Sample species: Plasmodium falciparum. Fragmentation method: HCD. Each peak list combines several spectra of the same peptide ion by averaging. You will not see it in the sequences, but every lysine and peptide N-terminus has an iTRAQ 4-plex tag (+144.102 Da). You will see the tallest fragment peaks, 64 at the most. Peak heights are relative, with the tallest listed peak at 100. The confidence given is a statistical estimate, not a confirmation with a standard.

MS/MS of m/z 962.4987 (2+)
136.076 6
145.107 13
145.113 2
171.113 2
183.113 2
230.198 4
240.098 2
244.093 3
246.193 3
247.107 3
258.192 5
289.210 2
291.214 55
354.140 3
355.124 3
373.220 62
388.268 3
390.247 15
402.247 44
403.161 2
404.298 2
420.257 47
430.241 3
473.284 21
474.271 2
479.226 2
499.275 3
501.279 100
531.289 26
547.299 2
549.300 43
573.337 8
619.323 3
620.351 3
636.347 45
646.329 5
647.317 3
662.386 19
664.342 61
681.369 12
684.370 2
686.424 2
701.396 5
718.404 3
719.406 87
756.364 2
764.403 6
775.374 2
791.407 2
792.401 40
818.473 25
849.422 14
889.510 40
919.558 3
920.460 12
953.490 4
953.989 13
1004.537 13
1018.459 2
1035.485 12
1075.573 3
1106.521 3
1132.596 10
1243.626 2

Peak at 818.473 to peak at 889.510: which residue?
Difference 71.037, in line with alanine (A) (residue mass 71.037).

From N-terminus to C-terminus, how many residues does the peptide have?
Number of residues: 15.

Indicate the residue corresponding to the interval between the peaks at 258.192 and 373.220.
A residue mass of 115.027, that of aspartate (D), matches the observed gap of 115.028.

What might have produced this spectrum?
IDQYQGADAVGLEEK
Match probability: 99%

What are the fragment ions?
291.214 is y1; 420.257 is y2; 549.300 is y3; 662.386 is y4; 719.406 is y5; 818.473 is y6; 889.510 is y7; 1004.537 is y8; 1075.573 is y9; 1132.596 is y10; 258.192 is b1; 373.220 is b2; 501.279 is b3; 664.342 is b4; 792.401 is b5; 849.422 is b6; 920.460 is b7; 1035.485 is b8; 1106.521 is b9; 402.247 is y2-H2O; 531.289 is y3-H2O; 701.396 is y5-H2O; 1243.626 is y11-NH3; 646.329 is b4-H2O; 647.317 is b4-NH3; 775.374 is b5-NH3; 1018.459 is b8-NH3; 230.198 is a1; 473.284 is a3; 636.347 is a4; 764.403 is a5; 953.490 is prec-H2O++; 953.989 is prec-NH3++; 171.113 is int(AV); 244.093 is int(DQ); 136.076 is imm. Y; 145.107 is cleaved tag

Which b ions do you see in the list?
b1, b2, b3, b4, b5, b6, b7, b8 and b9.

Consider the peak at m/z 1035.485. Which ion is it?
At m/z 1035.485: b8, corresponding to the first 8 residues (IDQYQGAD), charge 1+.